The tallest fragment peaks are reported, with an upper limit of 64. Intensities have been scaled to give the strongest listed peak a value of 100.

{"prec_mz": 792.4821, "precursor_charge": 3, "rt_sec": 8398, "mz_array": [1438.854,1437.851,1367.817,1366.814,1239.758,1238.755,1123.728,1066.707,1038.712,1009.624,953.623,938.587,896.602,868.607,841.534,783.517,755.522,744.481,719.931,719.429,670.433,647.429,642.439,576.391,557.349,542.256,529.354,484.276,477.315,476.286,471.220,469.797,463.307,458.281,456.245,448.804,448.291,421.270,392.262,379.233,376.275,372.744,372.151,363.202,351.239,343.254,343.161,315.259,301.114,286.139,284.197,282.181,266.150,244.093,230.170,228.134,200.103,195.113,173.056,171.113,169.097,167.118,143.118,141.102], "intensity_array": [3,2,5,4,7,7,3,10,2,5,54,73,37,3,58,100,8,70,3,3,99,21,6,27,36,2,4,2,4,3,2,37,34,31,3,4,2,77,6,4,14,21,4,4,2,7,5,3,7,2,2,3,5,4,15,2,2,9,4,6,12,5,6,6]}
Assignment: (tmt)-IDVLIIGIGDQAPPPALSK(tmt)
Certainty: confident, 99%
Molecular formula: C104[13C]8H189N23[15N]2O30
Precursor error: +0.1 ppm
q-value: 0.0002
Protein: NADH dehydrogenase [ubiquinone] 1 alpha subcomplex assembly factor 3 (NdufAF3, Q9W1H9)
Observed mass: 2374.424 Da
Residues whose order the peaks leave open: none
Peak labels: 376.275 is y1 +K(tmt), 463.307 is y2 +S, 576.391 is y3 +L, 647.429 is y4 +A, 744.481 is y5 +P, 372.744 is y5 2+, 841.534 is y6 +P, 421.270 is y6 2+, 938.587 is y7 +P, 469.797 is y7 2+, 1009.624 is y8 +A, 343.254 is b1 +(tmt)-I, 458.281 is b2 +D, 557.349 is b3 +V, 670.433 is b4 +L, 783.517 is b5 +I, 896.602 is b6 +I, 953.623 is b7 +G, 1066.707 is b8 +I, 1123.728 is b9 +G, 1238.755 is b10 +D, 1366.814 is b11 +Q, 1437.851 is b12 +A, 315.259 is a1, 529.354 is a3, 642.439 is a4, 755.522 is a5, 868.607 is a6, 1038.712 is a8, 141.102 is int AP-CO, 143.118 is int IG-CO, 167.118 is int PP-CO, 169.097 is int AP, 171.113 is int IG, 173.056 is int GD, 195.113 is int PP, 200.103 is int QA, 228.134 is int GIG, 244.093 is int DQ, 266.150 is int APP, 282.181 is int PAL, 284.197 is int IIG, 286.139 is int IGD, 301.114 is int GDQ, 343.161 is int GIGD, 363.202 is int APPP, 372.151 is int GDQA, 379.233 is int PPAL, 476.286 is int PPPAL, 230.170 is cleaved tag, 1239.758 is b10 13C, 1367.817 is b11 13C, 1438.854 is b12 13C

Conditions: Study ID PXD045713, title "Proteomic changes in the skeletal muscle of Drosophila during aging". Species: Drosophila melanogaster. Experimental condition: run type: fraction series; strain: w1118; material: thorax (skeletal muscle), male; mixed conditions: age 1 week and 8 weeks; fraction: 9. The peptides come from proteins digested with trypsin. How were the spectra acquired? On Orbitrap Fusion, using HCD.